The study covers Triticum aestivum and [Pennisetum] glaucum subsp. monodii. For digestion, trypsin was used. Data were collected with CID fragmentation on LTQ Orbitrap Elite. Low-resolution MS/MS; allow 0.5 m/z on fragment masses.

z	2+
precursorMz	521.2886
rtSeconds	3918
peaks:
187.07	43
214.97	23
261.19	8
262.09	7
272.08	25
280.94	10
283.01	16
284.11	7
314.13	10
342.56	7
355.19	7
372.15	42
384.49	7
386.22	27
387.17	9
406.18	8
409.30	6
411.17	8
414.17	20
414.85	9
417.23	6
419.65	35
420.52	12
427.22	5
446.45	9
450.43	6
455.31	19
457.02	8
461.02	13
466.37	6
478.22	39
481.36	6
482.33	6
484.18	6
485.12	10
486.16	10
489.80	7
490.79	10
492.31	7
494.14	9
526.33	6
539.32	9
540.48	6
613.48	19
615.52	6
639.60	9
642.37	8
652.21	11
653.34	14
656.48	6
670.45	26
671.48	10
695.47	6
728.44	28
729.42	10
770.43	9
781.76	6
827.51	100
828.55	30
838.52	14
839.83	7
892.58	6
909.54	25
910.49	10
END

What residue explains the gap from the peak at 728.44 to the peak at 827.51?
The difference is 99.07, which corresponds to valine (V), residue mass 99.07.

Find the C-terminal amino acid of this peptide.
Arginine [R].

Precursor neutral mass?
It comes to 1040.563 Da, via (m/z − 1.00728) × 2.

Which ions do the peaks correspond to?
| m/z | ion |
|---|---|
| 272.08 | y_2 +PR |
| 386.22 | y_3 +N |
| 613.48 | y_5 +NL |
| 728.44 | y_6 +D |
| 827.51 | y_7 +V |
| 414.17 | y_7(2+) |
| 214.97 | b_2 +TI |
| 314.13 | b_3 +V |
| 656.48 | b_6 +DNL |
| 770.43 | b_7 +N |
| 481.36 | y_4-18 |
| 411.17 | b_4-18 |
| 526.33 | b_5-17 |
| 187.07 | a_2 |
| 387.17 | y_3 isotope |
| 729.42 | y_6 isotope |
| 828.55 | y_7 isotope |

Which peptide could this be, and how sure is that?
* TIVDNLNPR (prob. 0.98)